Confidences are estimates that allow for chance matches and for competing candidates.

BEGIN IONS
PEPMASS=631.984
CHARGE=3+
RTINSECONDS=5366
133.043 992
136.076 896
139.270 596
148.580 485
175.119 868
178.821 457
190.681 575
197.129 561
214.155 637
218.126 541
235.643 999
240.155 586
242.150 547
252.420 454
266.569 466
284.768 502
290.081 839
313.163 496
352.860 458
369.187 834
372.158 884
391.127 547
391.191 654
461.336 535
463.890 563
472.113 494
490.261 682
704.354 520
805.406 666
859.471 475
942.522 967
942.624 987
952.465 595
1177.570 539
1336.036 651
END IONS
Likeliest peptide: QLM[Oxidation]AEKPQFTDVVSER
ID confidence: 99%
PTMs: oxidation on M3
Matched intensity: 29%
Bond coverage: 8 of 15
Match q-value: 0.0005
Observed mass: 1892.930 Da
Peak annotations:
y1 +R 175.119
y3 +SE 391.191
y4 +V 490.261
y6 +DV 704.354
y7 +T 805.406
y8 +F 952.465
y10 +PQ 1177.570
b2 +QL 242.150
b3-NH3 372.158
a2 214.155

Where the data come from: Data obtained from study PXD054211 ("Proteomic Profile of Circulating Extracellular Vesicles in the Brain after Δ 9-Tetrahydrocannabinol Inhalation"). Sample: Rattus norvegicus. Recorded for this sample: strain: Wistar; material: cerebrospinal fluid extracellular vesicles; extract: size-exclusion EV isolation, RIPA lysis, tryptic digest. Proteolytic enzyme: trypsin. Instrument: Q Exactive HF-X.